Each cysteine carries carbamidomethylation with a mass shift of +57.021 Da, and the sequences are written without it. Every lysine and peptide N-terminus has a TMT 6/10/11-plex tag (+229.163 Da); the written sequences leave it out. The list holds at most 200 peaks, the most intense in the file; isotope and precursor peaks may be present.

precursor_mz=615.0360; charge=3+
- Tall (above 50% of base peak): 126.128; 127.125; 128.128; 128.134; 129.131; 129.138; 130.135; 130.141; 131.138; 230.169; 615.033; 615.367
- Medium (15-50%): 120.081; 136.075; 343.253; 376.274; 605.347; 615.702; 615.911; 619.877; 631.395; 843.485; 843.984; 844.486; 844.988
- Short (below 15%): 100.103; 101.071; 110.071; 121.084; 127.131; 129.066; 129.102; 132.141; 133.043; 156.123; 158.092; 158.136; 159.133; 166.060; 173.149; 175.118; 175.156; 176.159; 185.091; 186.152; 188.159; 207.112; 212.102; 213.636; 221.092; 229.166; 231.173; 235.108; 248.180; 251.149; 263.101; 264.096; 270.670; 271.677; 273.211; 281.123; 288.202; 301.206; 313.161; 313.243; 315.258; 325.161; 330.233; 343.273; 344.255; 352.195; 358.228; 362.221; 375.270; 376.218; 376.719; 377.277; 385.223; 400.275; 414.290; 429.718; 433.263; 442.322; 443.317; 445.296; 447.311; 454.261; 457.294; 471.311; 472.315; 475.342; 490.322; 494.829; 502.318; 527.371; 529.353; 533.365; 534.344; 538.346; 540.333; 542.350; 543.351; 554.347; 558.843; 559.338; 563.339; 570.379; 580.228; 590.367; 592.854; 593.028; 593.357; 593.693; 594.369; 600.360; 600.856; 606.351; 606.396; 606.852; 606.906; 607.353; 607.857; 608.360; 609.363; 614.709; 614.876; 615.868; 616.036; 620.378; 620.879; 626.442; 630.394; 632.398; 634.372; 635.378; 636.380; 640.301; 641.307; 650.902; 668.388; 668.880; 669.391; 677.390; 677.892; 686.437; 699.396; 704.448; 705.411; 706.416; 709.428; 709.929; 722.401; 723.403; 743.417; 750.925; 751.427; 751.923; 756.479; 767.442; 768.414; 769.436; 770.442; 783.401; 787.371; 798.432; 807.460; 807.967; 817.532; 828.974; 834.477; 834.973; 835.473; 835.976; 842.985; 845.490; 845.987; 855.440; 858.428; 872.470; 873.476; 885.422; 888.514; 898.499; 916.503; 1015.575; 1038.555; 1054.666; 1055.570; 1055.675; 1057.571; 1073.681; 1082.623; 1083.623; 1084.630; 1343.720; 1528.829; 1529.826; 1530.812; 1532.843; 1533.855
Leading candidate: LFDYSKPSAK (0.99)
Precursor mass error: +0.1 ppm; Explained intensity: 71%; Bonds covered: 9 of 9; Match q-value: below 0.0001; Protein match: Cleavage stimulation factor subunit 1 (Cstf1, Q99LC2); Location: 199-208; Stretches of unproven order: none
Peaks accounted for: immonium F = 120.081; immonium F M+1 = 121.084; tag reporter = 126.128; tag reporter = 127.125; tag reporter = 127.131; tag reporter = 128.128; tag reporter = 128.134; tag reporter = 129.131; tag reporter = 129.138; tag reporter = 130.135; tag reporter = 130.141; tag reporter = 131.138; tag reporter M+1 = 132.141; immonium Y = 136.075; intact tag = 230.169; intact tag M+1 = 231.173; a_1 = 315.258; b_1 = 343.253; b_1 M+1 = 344.255; y_1 = 376.274; y_1 M+1 = 377.277; y_2 = 447.311; b_2 = 490.322; y_5^2+ = 494.829; y_3 = 534.344; y_6^2+ = 538.346; int SKP = 542.350; int SKP M+1 = 543.351; b_3 = 605.347; b_3 M+1 = 606.351; b_6^2+ = 606.852; b_6^2+ M+1 = 607.353; b_6^2+ M+2 = 607.857; int YSK = 608.360; int YSK M+1 = 609.363; p^3+ = 615.033; p^3+ M+1 = 615.367; p^3+ M+2 = 615.702; p^3+ M+3 = 616.036; y_7^2+ = 619.877; y_7^2+ M+1 = 620.378; y_7^2+ M+2 = 620.879; y_4 = 631.395; y_4 M+1 = 632.398; y_8-H2O^2+ = 668.388; y_8-NH3^2+ = 668.880; y_8^2+ = 677.390; y_8^2+ M+1 = 677.892; int YSKP = 705.411; y_9^2+ = 750.925; y_9^2+ M+1 = 751.427; y_9^2+ M+2 = 751.923; b_4 = 768.414; b_5 = 855.440

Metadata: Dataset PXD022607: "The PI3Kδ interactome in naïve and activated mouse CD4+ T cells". Taxon: Mus musculus. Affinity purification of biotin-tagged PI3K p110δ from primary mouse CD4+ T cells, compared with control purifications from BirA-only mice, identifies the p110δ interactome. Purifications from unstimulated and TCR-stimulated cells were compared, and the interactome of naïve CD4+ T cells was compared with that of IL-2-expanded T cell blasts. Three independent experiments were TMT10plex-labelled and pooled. Sample conditions: material: CD4+ T cell blasts; extract: streptavidin affinity purification; mixed: p110δ-AviTag vs control pull-down, unstimulated vs TCR-stimulated. Proteins were digested with trypsin. Tandem mass spectra were obtained on Q Exactive Plus by means of HCD fragmentation.